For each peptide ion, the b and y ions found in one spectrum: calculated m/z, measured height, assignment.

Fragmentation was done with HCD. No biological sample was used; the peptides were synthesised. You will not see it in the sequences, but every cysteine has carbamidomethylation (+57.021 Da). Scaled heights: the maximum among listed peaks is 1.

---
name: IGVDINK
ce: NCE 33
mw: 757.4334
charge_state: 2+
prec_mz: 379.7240
mz: [147.113, 171.113, 261.156, 374.240, 385.208, 489.267, 588.335, 645.357]
height: [0.26, 0.19, 0.94, 0.33, 0.14, 0.39, 0.18, 1.00]
ion: ["y1", "b2", "y2", "y3", "b4", "y4", "y5", "y6"]

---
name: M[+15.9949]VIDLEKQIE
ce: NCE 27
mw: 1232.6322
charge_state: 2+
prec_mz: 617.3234
mz: [148.060, 247.111, 261.145, 360.195, 389.203, 437.729, 475.222, 487.255, 494.271, 517.298, 543.806, 588.306, 646.341, 717.349, 759.425, 845.444, 874.452, 973.502, 987.536, 1086.604]
height: [0.34, 1.00, 0.36, 0.76, 0.08, 0.01, 0.25, 0.34, 0.02, 0.23, 0.09, 0.13, 0.38, 0.20, 0.27, 0.22, 0.64, 0.56, 0.78, 0.16]
ion: ["y1", "b2", "y2", "b3", "y3", "y7^2+", "b4", "b8^2+", "y8^2+", "y4", "y9^2+", "b5", "y5", "b6", "y6", "b7", "y7", "b8", "y8", "y9"]

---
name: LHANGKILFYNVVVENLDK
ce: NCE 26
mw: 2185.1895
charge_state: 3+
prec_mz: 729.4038
mz: [147.113, 251.150, 497.795, 579.327, 618.309, 636.348, 685.883, 717.378, 735.417, 816.446, 915.515, 968.531, 1029.557, 1192.621]
height: [0.11, 0.78, 0.22, 0.22, 0.22, 0.22, 0.44, 0.56, 0.22, 1.00, 0.33, 0.67, 0.44, 0.22]
ion: ["y1", "b2", "b9^2+", "b10^2+", "y5", "b11^2+", "b12^2+", "y6", "b13^2+", "y7", "y8", "y17^2+", "y9", "y10"]

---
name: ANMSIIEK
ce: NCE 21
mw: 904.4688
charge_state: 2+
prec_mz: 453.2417
mz: [147.113, 186.087, 276.155, 317.128, 360.702, 389.239, 404.160, 417.723, 502.324, 517.244, 589.356, 720.396, 759.371, 834.439]
height: [0.12, 0.64, 0.15, 0.08, 0.07, 0.24, 0.02, 0.14, 0.37, 0.01, 0.69, 1.00, 0.01, 0.12]
ion: ["y1", "b2", "y2", "b3", "y6^2+", "y3", "b4", "y7^2+", "y4", "b5", "y5", "y6", "b7", "y7"]

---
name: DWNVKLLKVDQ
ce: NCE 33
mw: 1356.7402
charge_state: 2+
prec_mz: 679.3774
mz: [147.076, 262.103, 302.114, 361.172, 416.156, 422.269, 471.803, 489.267, 515.225, 528.824, 548.829, 602.351, 606.343, 621.864, 643.320, 715.435, 756.404, 843.530, 869.488, 942.598, 997.583, 1056.641, 1096.651, 1211.678]
height: [0.59, 0.72, 1.00, 0.12, 0.91, 0.08, 0.04, 0.44, 0.31, 0.27, 0.14, 0.28, 0.29, 0.29, 0.04, 0.35, 0.28, 0.58, 0.19, 0.15, 0.05, 0.13, 0.10, 0.05]
ion: ["y1", "y2", "b2", "y3", "b3", "y7^2+", "y8^2+", "y4", "b4", "y9^2+", "b9^2+", "y5", "b10^2+", "y10^2+", "b5", "y6", "b6", "y7", "b7", "y8", "b8", "y9", "b9", "b10"]

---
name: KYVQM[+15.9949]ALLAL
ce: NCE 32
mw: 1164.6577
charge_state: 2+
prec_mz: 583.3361
mz: [132.102, 203.139, 292.166, 316.223, 333.668, 369.186, 391.234, 425.728, 482.270, 519.293, 666.328, 737.365, 850.449, 963.533, 1034.570]
height: [0.42, 0.57, 0.02, 0.05, 0.40, 0.30, 0.04, 0.10, 0.02, 0.06, 0.15, 0.70, 1.00, 0.52, 0.15]
ion: ["y1", "y2", "b2", "y3", "b5^2+", "b6^2+", "b3", "b7^2+", "b8^2+", "b4", "b5", "b6", "b7", "b8", "b9"]

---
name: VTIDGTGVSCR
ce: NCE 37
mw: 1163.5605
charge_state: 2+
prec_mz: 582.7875
mz: [175.119, 201.123, 335.150, 422.182, 429.234, 521.250, 578.271, 679.319, 736.341, 851.368, 964.452, 1065.499]
height: [0.14, 0.38, 0.04, 0.17, 0.01, 0.07, 0.38, 0.14, 1.00, 0.93, 0.39, 0.12]
ion: ["y1", "b2", "y2", "y3", "b4", "y4", "y5", "y6", "y7", "y8", "y9", "y10"]

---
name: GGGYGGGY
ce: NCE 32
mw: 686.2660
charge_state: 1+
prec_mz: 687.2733
mz: [115.050, 172.072, 182.081, 239.103, 296.124, 335.135, 353.146, 392.156, 449.178, 506.199, 516.209, 573.230]
height: [0.09, 0.34, 0.72, 1.00, 0.29, 0.81, 0.56, 0.28, 0.17, 0.09, 0.24, 0.07]
ion: ["b2", "b3", "y1", "y2", "y3", "b4", "y4", "b5", "b6", "b7", "y5", "y6"]

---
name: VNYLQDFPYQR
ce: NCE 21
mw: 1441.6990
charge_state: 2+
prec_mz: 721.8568
mz: [175.119, 214.119, 303.178, 377.182, 490.266, 563.294, 615.301, 672.323, 710.362, 733.352, 825.389, 880.420, 953.448, 1066.532, 1229.595]
height: [0.08, 0.44, 0.08, 0.72, 0.42, 0.90, 0.34, 0.18, 0.42, 0.18, 0.68, 0.30, 1.00, 0.48, 0.30]
ion: ["y1", "b2", "y2", "b3", "b4", "y4", "y9^2+", "y10^2+", "y5", "b6", "y6", "b7", "y7", "y8", "y9"]

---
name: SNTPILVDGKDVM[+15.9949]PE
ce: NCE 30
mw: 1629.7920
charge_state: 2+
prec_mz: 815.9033
mz: [148.060, 202.082, 245.113, 303.130, 392.149, 400.183, 513.267, 626.351, 664.842, 715.366, 725.419, 791.360, 906.387, 1005.456, 1118.540, 1140.589, 1231.624, 1239.658, 1328.677, 1386.693]
height: [0.01, 0.19, 1.00, 0.11, 0.09, 0.01, 0.04, 0.03, 0.08, 0.01, 0.03, 0.07, 0.14, 0.11, 0.11, 0.01, 0.02, 0.03, 0.08, 0.07]
ion: ["y1", "b2", "y2", "b3", "y3", "b4", "b5", "b6", "y12^2+", "y13^2+", "b7", "y7", "y8", "y9", "y10", "b11", "y11", "b12", "y12", "b13"]

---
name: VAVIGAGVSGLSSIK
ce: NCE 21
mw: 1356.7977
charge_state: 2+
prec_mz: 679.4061
mz: [147.113, 171.113, 260.197, 270.181, 347.229, 383.265, 434.261, 440.287, 488.277, 511.324, 544.819, 547.345, 568.345, 594.353, 604.366, 629.872, 667.414, 691.398, 754.446, 790.467, 811.467, 847.488, 918.525, 924.551, 975.547, 1011.583, 1088.631, 1187.699, 1211.699]
height: [0.07, 0.26, 0.03, 0.92, 0.11, 0.45, 0.13, 0.16, 0.01, 0.31, 0.42, 0.03, 0.14, 0.42, 0.23, 0.05, 0.24, 0.45, 0.10, 0.15, 0.01, 0.56, 0.25, 0.05, 1.00, 0.04, 0.35, 0.05, 0.01]
ion: ["y1", "b2", "y2", "b3", "y3", "b4", "y4", "b5", "y11^2+", "b6", "y12^2+", "y5", "b7", "y13^2+", "y6", "y14^2+", "b8", "y7", "b9", "y8", "b10", "y9", "y10", "b11", "y11", "b12", "y12", "y13", "b14"]

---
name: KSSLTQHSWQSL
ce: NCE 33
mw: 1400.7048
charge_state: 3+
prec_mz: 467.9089
mz: [110.071, 132.102, 216.134, 219.134, 303.166, 391.711, 416.250, 435.227, 517.298, 528.267, 592.296, 635.812, 645.357, 782.416, 869.448, 1055.527]
height: [0.32, 1.00, 0.07, 0.69, 0.02, 0.13, 0.06, 0.32, 0.02, 0.23, 0.15, 0.05, 0.05, 0.08, 0.09, 0.05]
ion: ["immonium H", "y1", "b2", "y2", "b3", "b7^2+", "b4", "b8^2+", "b5", "b9^2+", "b10^2+", "b11^2+", "b6", "b7", "b8", "b9"]

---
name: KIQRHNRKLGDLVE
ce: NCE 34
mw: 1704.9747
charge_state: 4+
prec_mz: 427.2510
mz: [148.060, 247.129, 411.255, 449.597, 467.278, 487.292, 520.314, 531.326, 616.378, 673.892, 730.434]
height: [0.99, 0.04, 0.01, 0.28, 0.04, 0.53, 0.05, 0.01, 0.03, 1.00, 0.27]
ion: ["y1", "y2", "b10^3+", "b11^3+", "b7^2+", "b12^3+", "b13^3+", "b8^2+", "b10^2+", "b11^2+", "b12^2+"]